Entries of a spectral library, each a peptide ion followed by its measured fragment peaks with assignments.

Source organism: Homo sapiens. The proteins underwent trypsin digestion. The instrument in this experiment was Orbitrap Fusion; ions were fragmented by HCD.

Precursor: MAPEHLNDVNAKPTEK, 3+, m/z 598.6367
- 129.103 (60) <y1-H2O>
- 130.069 (26) <y2-NH3++>
- 130.087 (15) <y1-NH3>
- 147.114 (25) <y1>
- 175.091 (73) <a2>
- 175.118 (19)
- 199.109 (13) <internal PT>
- 203.086 (31) <b2>
- 219.150 (14)
- 227.104 (14) <internal PE>
- 258.146 (13) <y2-H2O>
- 320.137 (14)
- 353.664 (15)
- 364.164 (22) <internal PEH>
- 408.191 (10)
- 443.755 (21) <y8++>
- 456.246 (29) <y4-H2O>
- 474.258 (100) <y4>
- 477.249 (11) <internal PEHL>
- 506.235 (22)
- 513.317 (58)
- 525.602 (10)
- 531.277 (53) <y14+++>
- 531.607 (73) <y14+++ isotope>
- 555.286 (12)
- 558.285 (11) <y10++>
- 558.785 (11) <y10++ isotope>
- 566.287 (15)
- 589.255 (10)
- 589.790 (13)
- 590.279 (13)
- 601.308 (9)
- 602.352 (18) <y5>
- 615.329 (14)
- 647.351 (16)
- 648.354 (19)
- 673.391 (27) <y6>
- 683.245 (11)
- 683.362 (32) <y12++>
- 683.859 (43) <y12++ isotope>
- 706.319 (32) <internal PEHLND>
- 770.408 (12) <y7-NH3>
- 787.434 (43) <y7>
- 787.896 (14) <y14-NH3++>
- 788.421 (33)
- 796.410 (44) <y14++>
- 796.907 (66) <y14++ isotope>
- 805.383 (11)
- 831.930 (13) <y15++>
- 832.426 (20) <y15++ isotope>
- 848.470 (10)
- 876.427 (11)
- 886.503 (13) <y8>
- 908.394 (15) <b8>
- 920.419 (9)
- 949.518 (24)
- 956.479 (14)
- 990.464 (10)
- 991.461 (11)
- 1001.536 (12) <y9>
- 1115.580 (14) <y10>
- 1116.563 (25)
- 1118.561 (11)
- 1229.651 (14)
Probability: 99%

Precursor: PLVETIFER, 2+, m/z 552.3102
- 84.045 (6) <imm E-H2O>
- 84.082 (11)
- 86.097 (100) <imm L/I>
- 101.071 (6)
- 104.053 (4)
- 110.072 (12)
- 120.081 (23) <imm F>
- 126.055 (5)
- 129.103 (18)
- 130.086 (6)
- 136.076 (17)
- 147.114 (9)
- 159.092 (5)
- 159.113 (6)
- 175.120 (19) <y1>
- 183.150 (68) <a2>
- 185.166 (11)
- 195.113 (5)
- 199.182 (20)
- 201.124 (6) <internal VE-CO>
- 207.114 (5)
- 211.145 (53) <b2>
- 212.140 (11)
- 215.139 (5) <internal TI>
- 227.177 (5)
- 229.119 (4) <internal VE>
- 240.135 (10)
- 249.161 (5)
- 258.147 (11)
- 266.151 (11)
- 267.117 (6)
- 276.158 (6)
- 290.147 (12)
- 310.214 (9) <b3>
- 380.230 (14)
- 382.216 (5)
- 402.719 (5)
- 446.238 (6)
- 451.242 (8)
- 455.268 (7)
- 459.774 (5)
- 477.285 (21)
- 478.288 (30)
- 503.790 (21) <y8++>
- 504.282 (10)
- 520.289 (7)
- 521.294 (12)
- 533.319 (5)
- 534.315 (23)
- 535.310 (26)
- 564.317 (7) <y4>
- 665.366 (24) <y5>
- 749.313 (6)
- 757.398 (7)
- 776.397 (6) <y6-H2O>
- 794.408 (47) <y6>
- 804.430 (11)
- 860.360 (5)
- 877.382 (18)
- 890.425 (5)
- 893.476 (86) <y7>
- 909.521 (12)
- 990.467 (5)
- 1006.560 (31) <y8>
Probability: 99%

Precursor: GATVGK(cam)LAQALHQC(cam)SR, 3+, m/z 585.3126
- 129.066 (12) <b2>
- 129.103 (18)
- 136.076 (8)
- 147.113 (16)
- 169.098 (6)
- 173.093 (7) <internal AT>
- 173.129 (21) <internal TV-CO>
- 175.120 (13) <y1>
- 184.109 (7)
- 185.093 (11)
- 186.125 (8)
- 201.124 (6) <internal TV>
- 203.122 (25)
- 212.104 (25) <b3-H2O>
- 218.151 (8)
- 226.120 (22)
- 230.115 (44) <b3>
- 283.178 (16)
- 289.187 (6)
- 310.178 (14)
- 311.174 (13) <b4-H2O>
- 344.155 (25) <y5++>
- 355.125 (7)
- 356.230 (8) <internal GK(cam)L>
- 371.234 (14)
- 383.119 (6)
- 414.270 (15)
- 422.183 (13) <y3>
- 470.251 (10)
- 471.216 (9)
- 475.918 (16)
- 508.943 (15) <y13+++>
- 509.276 (16) <y13+++ isotope>
- 529.336 (10)
- 535.763 (14) <y9++>
- 542.629 (18)
- 542.958 (20)
- 550.241 (40) <y4>
- 566.305 (9) <y15+++>
- 570.637 (8)
- 573.958 (6)
- 579.306 (11) <prec-H2O+++>
- 579.641 (15) <prec-NH3+++>
- 592.307 (28) <y10++>
- 626.367 (6)
- 640.314 (27)
- 684.860 (19) <y11++>
- 687.302 (61) <y5>
- 704.862 (6) <y12-NH3++>
- 705.359 (7) <y12-NH3++ isotope>
- 713.375 (100) <y12++>
- 729.394 (7)
- 755.438 (6) <b8>
- 762.909 (22) <y13++>
- 771.355 (21)
- 800.390 (22) <y6>
- 813.430 (16) <y14++>
- 871.425 (26) <y7>
- 939.490 (24)
- 954.540 (8) <b10>
- 999.475 (16) <y8>
- 1067.609 (7)
- 1070.520 (24) <y9>
- 1183.602 (17) <y10>
Probability: 90%